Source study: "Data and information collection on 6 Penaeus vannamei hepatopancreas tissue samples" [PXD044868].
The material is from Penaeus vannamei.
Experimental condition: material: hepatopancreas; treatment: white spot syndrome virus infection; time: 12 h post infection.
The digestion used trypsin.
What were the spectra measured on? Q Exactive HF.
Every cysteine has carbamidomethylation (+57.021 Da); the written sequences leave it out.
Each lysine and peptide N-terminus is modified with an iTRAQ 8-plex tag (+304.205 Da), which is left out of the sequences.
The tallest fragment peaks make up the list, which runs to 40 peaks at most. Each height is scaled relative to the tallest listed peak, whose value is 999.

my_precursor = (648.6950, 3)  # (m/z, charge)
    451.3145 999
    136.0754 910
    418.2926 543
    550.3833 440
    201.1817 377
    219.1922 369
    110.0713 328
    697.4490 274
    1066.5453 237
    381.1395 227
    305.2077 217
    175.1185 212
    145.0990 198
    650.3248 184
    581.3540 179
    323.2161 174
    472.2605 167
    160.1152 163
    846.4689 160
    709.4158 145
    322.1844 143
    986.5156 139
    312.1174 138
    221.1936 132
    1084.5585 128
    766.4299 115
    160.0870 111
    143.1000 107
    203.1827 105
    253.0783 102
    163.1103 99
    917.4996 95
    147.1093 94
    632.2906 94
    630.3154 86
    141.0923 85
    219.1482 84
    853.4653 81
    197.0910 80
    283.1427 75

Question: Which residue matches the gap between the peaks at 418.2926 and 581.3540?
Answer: The step is 163.0614; tyrosine (Y) has residue mass 163.0633 and matches it.

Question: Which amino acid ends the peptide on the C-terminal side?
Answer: The residue is lysine (K).

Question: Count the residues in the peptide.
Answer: 12 residues in total.

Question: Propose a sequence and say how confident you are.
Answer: IYQGSSGSYFVK [very strong]

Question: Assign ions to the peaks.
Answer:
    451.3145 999 [y1]
    136.0754 910 [imm. Y]
    418.2926 543 [b1]
    550.3833 440 [y2]
    201.1817 377 [n/a]
    219.1922 369 [n/a]
    110.0713 328 [n/a]
    697.4490 274 [y3]
    1066.5453 237 [b8-H2O]
    381.1395 227 [n/a]
    305.2077 217 [cleaved tag]
    175.1185 212 [n/a]
    145.0990 198 [n/a]
    650.3248 184 [n/a]
    581.3540 179 [b2]
    323.2161 174 [n/a]
    472.2605 167 [n/a]
    160.1152 163 [n/a]
    846.4689 160 [n/a]
    709.4158 145 [b3]
    322.1844 143 [n/a]
    986.5156 139 [n/a]
    312.1174 138 [n/a]
    221.1936 132 [n/a]
    1084.5585 128 [b8]
    766.4299 115 [b4]
    160.0870 111 [n/a]
    143.1000 107 [n/a]
    203.1827 105 [n/a]
    253.0783 102 [n/a]
    163.1103 99 [n/a]
    917.4996 95 [n/a]
    147.1093 94 [n/a]
    632.2906 94 [n/a]
    630.3154 86 [n/a]
    141.0923 85 [n/a]
    219.1482 84 [n/a]
    853.4653 81 [b5]
    197.0910 80 [n/a]
    283.1427 75 [n/a]

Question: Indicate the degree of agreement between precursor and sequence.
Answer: Error +0.9 ppm vs. calculated m/z 648.6944.

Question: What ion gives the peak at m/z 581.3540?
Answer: At m/z 581.3540: b2, corresponding to the first 2 residues (IY), charge 1+.

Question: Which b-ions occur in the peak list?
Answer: b1, b2, b3, b4, b5 and b8.